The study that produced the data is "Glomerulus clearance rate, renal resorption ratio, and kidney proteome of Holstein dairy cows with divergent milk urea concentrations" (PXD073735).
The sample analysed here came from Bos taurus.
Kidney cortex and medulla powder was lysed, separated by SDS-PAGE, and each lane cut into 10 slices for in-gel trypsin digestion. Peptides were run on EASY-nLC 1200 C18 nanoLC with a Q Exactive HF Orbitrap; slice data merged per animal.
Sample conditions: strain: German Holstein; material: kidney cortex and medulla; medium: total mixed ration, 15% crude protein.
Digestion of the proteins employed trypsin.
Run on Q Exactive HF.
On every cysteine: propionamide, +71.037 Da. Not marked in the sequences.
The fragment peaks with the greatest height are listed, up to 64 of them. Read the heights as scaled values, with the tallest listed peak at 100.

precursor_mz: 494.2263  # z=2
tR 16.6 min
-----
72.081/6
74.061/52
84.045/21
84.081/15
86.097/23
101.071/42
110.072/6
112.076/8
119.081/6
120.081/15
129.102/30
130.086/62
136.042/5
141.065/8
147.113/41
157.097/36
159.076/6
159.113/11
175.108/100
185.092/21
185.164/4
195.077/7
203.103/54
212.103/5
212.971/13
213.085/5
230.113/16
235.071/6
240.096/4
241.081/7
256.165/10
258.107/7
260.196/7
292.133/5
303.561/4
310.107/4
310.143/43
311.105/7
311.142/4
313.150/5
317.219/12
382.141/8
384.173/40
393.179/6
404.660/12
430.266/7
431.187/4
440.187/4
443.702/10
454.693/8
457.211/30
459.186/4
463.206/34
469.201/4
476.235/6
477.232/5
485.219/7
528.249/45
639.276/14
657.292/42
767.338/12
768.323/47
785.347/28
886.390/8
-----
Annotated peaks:
147.113,y1 +K
310.143,y2 +M(diox)
457.211,y3 +F
528.249,y4 +A
657.292,y5 +E
785.347,y6 +Q
393.179,y6^2
886.390,y7 +T
443.702,y7^2
203.103,b2 +TT
129.102,y1-H2O
130.086,y1-NH3
292.133,y2-H2O
440.187,y3-NH3
639.276,y5-H2O
767.338,y6-H2O
768.323,y6-NH3
384.173,y6-H2O^2
185.092,b2-H2O
313.150,b3-H2O
74.061,a1
175.108,a2
485.219,prec-H2O^2
212.103,internal-TQ-H2O
230.113,internal-TQ
240.096,internal-QE-H2O
258.107,internal-QE
311.105,internal-FM(diox)
382.141,internal-AFM(diox)
84.045,imm. E-H2O
84.081,imm. K-NH3
101.071,imm. Q
120.081,imm. F
Best match: TTQEAFM(diox)K (prob. 0.90)
Calculated mass: 986.4379 Da
Backbone bonds with an ion: 7 of 7
Protein match: Fructose-bisphosphate aldolase B (ALDOB, Q3T0S5)
Precursor neutral mass: 986.438 Da
Residues whose order the peaks leave open: none